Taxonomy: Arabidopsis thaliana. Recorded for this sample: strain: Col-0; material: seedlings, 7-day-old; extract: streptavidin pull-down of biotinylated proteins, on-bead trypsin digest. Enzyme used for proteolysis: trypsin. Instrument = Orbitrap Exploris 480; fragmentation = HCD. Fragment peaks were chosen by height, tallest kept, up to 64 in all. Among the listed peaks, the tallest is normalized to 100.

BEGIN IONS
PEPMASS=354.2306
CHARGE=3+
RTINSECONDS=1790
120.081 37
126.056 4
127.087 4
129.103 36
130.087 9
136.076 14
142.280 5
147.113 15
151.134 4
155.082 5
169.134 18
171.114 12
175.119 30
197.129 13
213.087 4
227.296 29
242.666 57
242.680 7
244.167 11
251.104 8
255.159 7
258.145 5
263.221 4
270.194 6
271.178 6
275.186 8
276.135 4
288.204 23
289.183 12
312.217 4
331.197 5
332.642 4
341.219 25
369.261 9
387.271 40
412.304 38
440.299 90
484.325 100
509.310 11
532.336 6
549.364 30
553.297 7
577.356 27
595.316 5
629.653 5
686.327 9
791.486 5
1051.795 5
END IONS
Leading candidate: RLVAHPVIR
Confidence: confident, 99%
Mods: none | Formula: C48H85N17O10 | Theoretical neutral mass: 1059.6665 Da | Matched intensity: 63% | Bonds covered: 7 of 8 | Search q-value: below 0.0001 | Precursor neutral mass: 1059.670 Da
Fragment ions:
b2-NH3++: 127.087
int. PV-CO: 169.134
int. VA: 171.114
y1+: 175.119
int. PV: 197.129
y4++: 242.666
b2+: 270.194
y2-NH3+: 271.178
y2+: 288.204
b5++: 289.183
b3+: 369.261
y3+: 387.271
a4+: 412.304
b4+: 440.299
y4+: 484.325
a5+: 549.364
b5+: 577.356
y7+: 791.486